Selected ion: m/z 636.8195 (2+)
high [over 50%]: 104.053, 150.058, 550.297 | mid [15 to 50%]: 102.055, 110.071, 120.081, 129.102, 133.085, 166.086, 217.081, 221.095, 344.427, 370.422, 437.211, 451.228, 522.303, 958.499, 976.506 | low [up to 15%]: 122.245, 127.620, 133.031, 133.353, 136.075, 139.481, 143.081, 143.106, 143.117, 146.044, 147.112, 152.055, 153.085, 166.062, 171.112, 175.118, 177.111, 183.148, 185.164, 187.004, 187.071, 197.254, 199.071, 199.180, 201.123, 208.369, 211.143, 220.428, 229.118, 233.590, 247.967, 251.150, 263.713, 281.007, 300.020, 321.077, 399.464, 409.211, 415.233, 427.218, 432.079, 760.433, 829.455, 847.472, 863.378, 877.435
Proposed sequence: IHAEVPLSEMF
Assignment confidence: confident, 99%
Alternatives: none found
PTMs: none; Chemical formula: C58H89N13O17S; Cleavages seen: 7 of 10; Neutral mass: 1271.624 Da; Specificity: one end was not made by the enzyme; Order taken from the database: I1-H2, A3-E4, P6-L7
Annotation:
166.086 y1
251.150 b2
451.228 b4
550.297 b5
760.433 b7
847.472 b8
976.506 b9
829.455 b8-H2O
415.233 b8-H2O^2
958.499 b9-H2O
522.303 a5
183.148 internal PL-CO
199.071 internal SE-H2O
201.123 internal LS
211.143 internal PL
217.081 internal SE
229.118 internal EV
427.218 internal PLSE
437.211 internal HAEV
102.055 imm E
104.053 imm M
110.071 imm H
120.081 imm F

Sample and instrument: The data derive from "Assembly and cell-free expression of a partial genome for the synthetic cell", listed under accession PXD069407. Sample details: material: cell-free expression reaction (PURE system); time: 16 h at 37 °C; extract: tryptic digest. Proteolysis: trypsin. These spectra were measured on Q Exactive.